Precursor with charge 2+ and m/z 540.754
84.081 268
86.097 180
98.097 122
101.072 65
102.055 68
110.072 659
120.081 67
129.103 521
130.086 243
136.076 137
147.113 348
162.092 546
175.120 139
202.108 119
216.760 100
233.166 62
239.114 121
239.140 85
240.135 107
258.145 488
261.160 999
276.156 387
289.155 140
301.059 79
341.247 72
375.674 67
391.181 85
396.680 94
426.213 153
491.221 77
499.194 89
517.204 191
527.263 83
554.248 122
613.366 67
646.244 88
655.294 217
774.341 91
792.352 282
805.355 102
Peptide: (+26)-VYHTYDEK (0.80)
Neutral mass: 1079.493 Da
Peak annotations:
- imm. K-NH3, 84.081
- a1, 98.097
- imm. E, 102.055
- imm. H, 110.072
- y1-H2O, 129.103
- y1-NH3, 130.086
- imm. Y, 136.076
- y1, 147.113
- int. HT, 239.114
- y2-H2O, 258.145
- a2, 261.160
- y2, 276.156
- b2, 289.155
- y3, 391.181
- y6 2+, 396.680
- b3, 426.213
- int. HTYD, 517.204
- b4, 527.263
- y4, 554.248
- y5, 655.294
- y6-H2O, 774.341
- y6, 792.352
- b6, 805.355

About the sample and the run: Derived from Mus musculus. Conditions of this sample: strain: C57BL/6; material: jejunum enterocytes. The proteins were cleaved with trypsin. The fragments were produced by HCD.